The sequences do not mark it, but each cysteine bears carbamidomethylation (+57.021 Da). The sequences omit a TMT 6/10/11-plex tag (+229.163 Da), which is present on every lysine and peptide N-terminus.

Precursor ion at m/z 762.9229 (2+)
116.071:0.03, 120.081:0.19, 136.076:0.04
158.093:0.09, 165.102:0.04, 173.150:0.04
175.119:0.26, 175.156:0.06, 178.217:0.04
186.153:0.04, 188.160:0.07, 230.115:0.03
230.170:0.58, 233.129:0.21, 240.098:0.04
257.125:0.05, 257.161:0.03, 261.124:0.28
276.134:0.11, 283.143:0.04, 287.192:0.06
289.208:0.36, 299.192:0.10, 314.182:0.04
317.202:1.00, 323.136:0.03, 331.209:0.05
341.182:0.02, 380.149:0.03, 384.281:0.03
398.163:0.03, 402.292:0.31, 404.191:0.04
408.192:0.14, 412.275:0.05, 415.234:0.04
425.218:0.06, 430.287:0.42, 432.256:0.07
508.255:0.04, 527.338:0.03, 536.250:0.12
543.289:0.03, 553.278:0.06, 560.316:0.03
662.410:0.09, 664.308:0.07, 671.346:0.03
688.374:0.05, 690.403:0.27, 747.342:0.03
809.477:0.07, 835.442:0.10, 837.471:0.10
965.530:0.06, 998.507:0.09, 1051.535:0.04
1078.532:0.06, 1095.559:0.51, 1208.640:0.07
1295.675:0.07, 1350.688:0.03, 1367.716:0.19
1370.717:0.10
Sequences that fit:
  SIPYFQQTGVR (confidence 99%)
Explained intensity: 83% | Protein match: Phosphoglucomutase-1 (Pgm1, Q9D0F9) | Protein's organism: Mus musculus | Observed mass: 1523.831 Da | Peptide ends: one end was not made by the enzyme | Order not shown by the fragments: G9-V10
Fragment ions:
Imm-F: 120.081
Imm-Y: 136.076
y1-NH3: 158.093
y1: 175.119
int QT: 230.115
intact tag: 230.170
int PY-CO: 233.129
int QQ: 257.125
y2-NH3: 257.161
int PY: 261.124
int FQ: 276.134
a1: 289.208
y3-NH3: 314.182
b1: 317.202
y3: 331.209
a2: 402.292
int FQQ: 404.191
int PYF: 408.192
b2-H2O: 412.275
y4-NH3: 415.234
b2: 430.287
y4: 432.256
b3: 527.338
int PYFQ: 536.250
y5-NH3: 543.289
y5: 560.316
a4: 662.410
int PYFQQ: 664.308
y6-NH3: 671.346
y6: 688.374
b4: 690.403
a5: 809.477
y7: 835.442
b5: 837.471
b6: 965.530
y8: 998.507
y9-NH3: 1078.532
y9: 1095.559
y10: 1208.640

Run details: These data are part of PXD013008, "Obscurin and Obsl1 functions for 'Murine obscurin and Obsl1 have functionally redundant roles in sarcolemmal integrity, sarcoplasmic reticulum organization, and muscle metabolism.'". The sample is from Mus musculus. Sample details: run type: fraction series; material: soleus muscle. Digestion was done with trypsin. Fragmentation by HCD; spectra measured on LTQ Orbitrap Elite.